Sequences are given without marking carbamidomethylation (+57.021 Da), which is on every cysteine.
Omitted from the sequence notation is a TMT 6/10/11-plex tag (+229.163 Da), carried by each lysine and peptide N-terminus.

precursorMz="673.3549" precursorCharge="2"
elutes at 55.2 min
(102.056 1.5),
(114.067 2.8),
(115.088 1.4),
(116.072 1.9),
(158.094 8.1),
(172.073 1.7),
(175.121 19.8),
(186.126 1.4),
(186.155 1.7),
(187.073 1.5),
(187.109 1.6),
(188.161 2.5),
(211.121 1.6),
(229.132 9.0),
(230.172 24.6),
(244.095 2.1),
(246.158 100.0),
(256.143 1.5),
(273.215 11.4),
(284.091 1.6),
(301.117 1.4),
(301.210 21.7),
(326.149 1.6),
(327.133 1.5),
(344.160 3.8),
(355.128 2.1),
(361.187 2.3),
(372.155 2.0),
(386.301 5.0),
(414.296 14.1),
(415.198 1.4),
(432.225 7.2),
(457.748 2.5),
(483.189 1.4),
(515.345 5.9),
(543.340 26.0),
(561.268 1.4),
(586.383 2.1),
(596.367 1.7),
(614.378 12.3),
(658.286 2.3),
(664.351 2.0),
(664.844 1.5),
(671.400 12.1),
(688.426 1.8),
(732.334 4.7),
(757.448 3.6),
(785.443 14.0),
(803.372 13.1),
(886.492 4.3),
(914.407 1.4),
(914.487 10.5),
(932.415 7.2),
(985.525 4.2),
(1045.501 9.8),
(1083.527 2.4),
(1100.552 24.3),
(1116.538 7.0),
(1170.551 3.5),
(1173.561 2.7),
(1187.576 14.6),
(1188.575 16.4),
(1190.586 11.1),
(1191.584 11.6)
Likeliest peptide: ALEAGNEADAR 99%
Calculated monoisotopic mass: 1344.6836 Da
Fragment annotation:
175.121: y1
246.158: y2
361.187: y3
432.225: y4
561.268: y5
732.334: y7
803.372: y8
932.415: y9
1045.501: y10
301.210: b1
414.296: b2
543.340: b3
614.378: b4
671.400: b5
785.443: b6
914.487: b7
985.525: b8
1100.552: b9
158.094: y1-NH3
229.132: y2-NH3
344.160: y3-NH3
415.198: y4-NH3
658.286: y6-NH3
914.407: y9-H2O
596.367: b4-H2O
1083.527: b9-NH3
273.215: a1
386.301: a2
515.345: a3
586.383: a4
757.448: a6
886.492: a7
664.351: p-H2O++
664.844: p-NH3++
172.073: int(GN)
187.073: int(AD)
244.095: int(NE)
301.117: int(GNE)
372.155: int(EAGN)
102.056: immonium E
230.172: intact tag

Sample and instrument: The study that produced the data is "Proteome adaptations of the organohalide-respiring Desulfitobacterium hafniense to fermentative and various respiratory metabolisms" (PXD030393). The sample derives from Desulfitobacterium hafniense DCB-2. Recorded for this sample: strain: DCB-2; material: cells; extract: OFF-Gel peptide fraction; fraction: 01. Protease: trypsin. Spectra from Orbitrap Fusion Lumos, fragmentation method HCD.